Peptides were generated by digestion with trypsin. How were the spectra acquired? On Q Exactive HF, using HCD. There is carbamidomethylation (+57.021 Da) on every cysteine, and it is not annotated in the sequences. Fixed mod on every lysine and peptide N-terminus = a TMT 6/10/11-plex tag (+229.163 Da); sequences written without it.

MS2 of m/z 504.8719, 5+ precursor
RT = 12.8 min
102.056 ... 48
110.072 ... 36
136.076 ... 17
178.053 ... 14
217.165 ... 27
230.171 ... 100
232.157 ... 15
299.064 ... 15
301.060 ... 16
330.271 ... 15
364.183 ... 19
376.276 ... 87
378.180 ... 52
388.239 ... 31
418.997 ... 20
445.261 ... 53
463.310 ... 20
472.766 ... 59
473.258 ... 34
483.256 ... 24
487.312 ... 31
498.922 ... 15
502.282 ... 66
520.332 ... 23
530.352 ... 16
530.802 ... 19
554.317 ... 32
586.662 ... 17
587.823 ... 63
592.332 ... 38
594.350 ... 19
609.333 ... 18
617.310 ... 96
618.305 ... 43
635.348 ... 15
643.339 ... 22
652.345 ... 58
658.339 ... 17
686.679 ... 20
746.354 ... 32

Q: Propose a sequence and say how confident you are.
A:
  SAGGDENKENERPSAGSK (confidence 99%)

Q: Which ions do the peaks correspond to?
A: imm E at 102.056; tag ion at 230.171; y2^2+ at 232.157; y1 at 376.276; b2 at 388.239; b3 at 445.261; y2 at 463.310; internal KE at 487.312; b4 at 502.282; y3 at 520.332; y8^2+ at 530.802; y11^3+ at 554.317; y9^2+ at 587.823; y12^3+ at 592.332; b8^2+ at 609.333; b5 at 617.310; y13^3+ at 635.348; y10-H2O^2+ at 643.339; y10^2+ at 652.345; b16^3+ at 686.679; b6 at 746.354

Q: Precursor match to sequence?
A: The theoretical m/z is 504.8710, which gives an error of +1.9 ppm.

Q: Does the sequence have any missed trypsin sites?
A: 1, C-terminal to K8.